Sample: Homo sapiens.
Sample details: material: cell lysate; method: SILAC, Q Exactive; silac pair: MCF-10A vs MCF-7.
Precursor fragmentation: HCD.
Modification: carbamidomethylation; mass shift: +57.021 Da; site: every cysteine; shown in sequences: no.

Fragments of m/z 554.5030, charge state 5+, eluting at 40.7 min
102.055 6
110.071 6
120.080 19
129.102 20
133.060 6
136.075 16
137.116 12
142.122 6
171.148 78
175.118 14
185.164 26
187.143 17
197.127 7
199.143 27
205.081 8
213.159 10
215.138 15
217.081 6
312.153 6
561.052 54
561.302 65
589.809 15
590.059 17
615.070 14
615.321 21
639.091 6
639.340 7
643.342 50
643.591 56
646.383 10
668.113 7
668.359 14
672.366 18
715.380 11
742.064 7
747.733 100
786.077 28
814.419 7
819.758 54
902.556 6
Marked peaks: 175.118 -> y(1), 646.383 -> y(5), 672.366 -> y(16)(3+), 715.380 -> y(17)(3+), 747.733 -> y(18)(3+), 786.077 -> y(19)(3+), 819.758 -> y(20)(3+), 199.143 -> b(2), 171.148 -> a(2), 102.055 -> Imm-E
Top hit: VVITDPEKLDQIRQRESDITKER, 0.90
Calculated mass: 2767.4828 Da; Error: -1.5 ppm; Taxon: Homo sapiens